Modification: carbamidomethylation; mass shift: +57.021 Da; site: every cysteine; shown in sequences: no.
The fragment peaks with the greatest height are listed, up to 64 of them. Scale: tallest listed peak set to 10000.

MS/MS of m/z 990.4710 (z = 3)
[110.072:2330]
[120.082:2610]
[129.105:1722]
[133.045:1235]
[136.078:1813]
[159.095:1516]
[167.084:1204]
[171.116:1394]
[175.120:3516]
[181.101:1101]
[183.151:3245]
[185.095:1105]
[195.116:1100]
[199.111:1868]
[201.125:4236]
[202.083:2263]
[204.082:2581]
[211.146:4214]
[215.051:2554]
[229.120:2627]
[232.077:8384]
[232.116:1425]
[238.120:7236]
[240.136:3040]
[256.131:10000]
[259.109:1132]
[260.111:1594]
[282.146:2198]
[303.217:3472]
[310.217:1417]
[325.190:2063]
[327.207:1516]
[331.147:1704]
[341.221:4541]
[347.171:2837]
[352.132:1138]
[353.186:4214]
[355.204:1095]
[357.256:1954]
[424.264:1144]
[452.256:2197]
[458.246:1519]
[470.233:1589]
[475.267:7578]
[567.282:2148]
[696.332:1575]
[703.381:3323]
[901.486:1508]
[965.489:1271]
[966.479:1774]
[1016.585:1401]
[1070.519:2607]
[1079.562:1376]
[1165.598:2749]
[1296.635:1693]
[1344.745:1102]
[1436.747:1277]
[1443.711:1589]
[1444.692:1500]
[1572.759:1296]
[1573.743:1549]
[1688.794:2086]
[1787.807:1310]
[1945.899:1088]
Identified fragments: 303.217 [y_2 +RK], 475.267 [y_4 +GD], 703.381 [y_6 +LD], 1165.598 [y_10], 1296.635 [y_11 +M], 1443.711 [y_12 +F], 1572.759 [y_13 +E], 232.077 [b_2 +AC], 331.147 [b_3 +V], 129.105 [y_1-H2O], 204.082 [a_2], 238.120 [internal PSA-H2O], 256.131 [internal PSA], 259.109 [internal NSG], 282.146 [internal PPS], 353.186 [internal PPSA], 355.204 [internal SGLP], 452.256 [internal PPSAV], 470.233 [internal PSAVD], 567.282 [internal PPSAVD], 120.082 [Imm-F], 133.045 [Imm-C(cam)]
Potential peptides:
1) ACVENSGLPPSAVDEFMSLFDLDGDRK (confidence 90%)
Calculated mass: 2968.3583 Da
Share of listed intensity explained: 47%
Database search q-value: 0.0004
From protein: 16 kDa calcium-binding protein (CSKR_101145, A0A8T1M4C6)
Taxon: Clonorchis sinensis
Observed mass: 2968.391 Da
Residues the ladder does not order: A1-C2, E4-D14, S18-D21, L22-D23, G24-D25, R26-K27

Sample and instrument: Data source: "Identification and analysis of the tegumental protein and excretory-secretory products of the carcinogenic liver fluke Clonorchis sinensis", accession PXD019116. The study's record names Rattus norvegicus and Clonorchis sinensis. Sample details: time: adult stage. The protein sample was treated with trypsin for digestion. MS/MS acquired on LTQ Orbitrap Elite.